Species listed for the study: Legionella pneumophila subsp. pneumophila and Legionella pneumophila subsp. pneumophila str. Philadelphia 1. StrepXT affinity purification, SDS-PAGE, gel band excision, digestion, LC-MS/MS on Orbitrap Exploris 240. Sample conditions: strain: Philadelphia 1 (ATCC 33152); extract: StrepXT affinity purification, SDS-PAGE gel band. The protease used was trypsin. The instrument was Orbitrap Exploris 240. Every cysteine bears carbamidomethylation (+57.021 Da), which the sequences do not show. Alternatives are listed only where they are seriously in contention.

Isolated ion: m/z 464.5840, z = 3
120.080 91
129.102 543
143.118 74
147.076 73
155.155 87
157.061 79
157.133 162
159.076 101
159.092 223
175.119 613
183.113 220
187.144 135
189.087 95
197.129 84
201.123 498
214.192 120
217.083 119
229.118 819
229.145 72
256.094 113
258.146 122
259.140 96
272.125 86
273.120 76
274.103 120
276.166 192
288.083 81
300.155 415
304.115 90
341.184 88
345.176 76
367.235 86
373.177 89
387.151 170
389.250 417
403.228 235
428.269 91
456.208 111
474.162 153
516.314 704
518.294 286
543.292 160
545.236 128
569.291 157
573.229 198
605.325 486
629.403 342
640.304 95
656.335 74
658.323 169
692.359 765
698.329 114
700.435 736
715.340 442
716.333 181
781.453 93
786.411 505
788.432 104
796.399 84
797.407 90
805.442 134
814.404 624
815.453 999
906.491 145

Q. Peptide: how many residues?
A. Number of residues: 13.

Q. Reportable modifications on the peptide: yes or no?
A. No, nothing to report.

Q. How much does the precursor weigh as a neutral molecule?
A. Mass (neutral) 1390.730 Da, computed as (m/z − 1.00728) × 3.

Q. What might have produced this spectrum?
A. IDTGVTLSSEITR (99%)

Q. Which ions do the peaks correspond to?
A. 229.118: b2; 692.359: y6; 175.119: y1; 201.123: a2; 605.325: y5; 389.250: y3; 518.294: y4; 403.228: y7(2+); 276.166: y2; 569.291: b6-H2O; 906.491: y8; 805.442: y7; 258.146: internal TGV; 274.103: internal DTG; 256.094: internal DTG-H2O; 259.140: y2-NH3; 304.115: internal SSE

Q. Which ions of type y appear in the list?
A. y1, y2, y3, y4, y5, y6, y7 and y8.

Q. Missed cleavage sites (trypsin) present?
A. No.

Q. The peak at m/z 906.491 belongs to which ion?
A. m/z 906.491 = y8; the last 8 residues (TLSSEITR), charge 1+.

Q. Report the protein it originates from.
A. Biotin carboxylase (lpg1829, Q5ZUG9, Legionella pneumophila), residues 391 to 403.